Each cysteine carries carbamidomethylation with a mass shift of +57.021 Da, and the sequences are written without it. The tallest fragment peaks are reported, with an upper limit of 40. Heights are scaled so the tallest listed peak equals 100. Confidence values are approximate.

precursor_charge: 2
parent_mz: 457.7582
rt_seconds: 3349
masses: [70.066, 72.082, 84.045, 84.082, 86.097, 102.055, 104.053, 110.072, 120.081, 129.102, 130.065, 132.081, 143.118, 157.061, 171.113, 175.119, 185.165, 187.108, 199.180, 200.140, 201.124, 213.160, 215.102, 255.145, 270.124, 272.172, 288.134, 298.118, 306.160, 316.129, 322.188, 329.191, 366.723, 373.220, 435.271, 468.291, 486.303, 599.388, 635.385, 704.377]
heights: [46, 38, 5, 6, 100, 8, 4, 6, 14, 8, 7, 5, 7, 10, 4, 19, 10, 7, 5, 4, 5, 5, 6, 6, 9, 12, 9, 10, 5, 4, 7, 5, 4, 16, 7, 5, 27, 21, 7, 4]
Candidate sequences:
1. EWILTPR: 99%
Mods: none; Calculated monoisotopic mass: 913.5022 Da; Explained intensity: 59%; Protein match: Penicillin-binding protein 1A (MXAN_5181, Q1D1Y9); Protein positions: 131-137
Annotation:
P immonium 70.066
E-H2O immonium 84.045
L/I immonium 86.097
a1+ 102.055
y1+ 175.119
y2-NH3+ 255.145
y2+ 272.172
a2+ 288.134
b2-H2O+ 298.118
b2+ 316.129
y3+ 373.220
y4-H2O+ 468.291
y4+ 486.303
y5+ 599.388

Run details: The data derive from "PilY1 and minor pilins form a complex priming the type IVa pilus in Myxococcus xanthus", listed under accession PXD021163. The material is from Myxococcus xanthus DK 1622. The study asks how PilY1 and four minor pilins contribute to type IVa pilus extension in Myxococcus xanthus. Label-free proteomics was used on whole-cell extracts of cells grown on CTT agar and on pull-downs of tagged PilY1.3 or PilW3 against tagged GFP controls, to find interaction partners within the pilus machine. Conditions of this sample: strain: DK1622 derivative. The digesting enzyme was trypsin. Spectra were acquired on Q Exactive.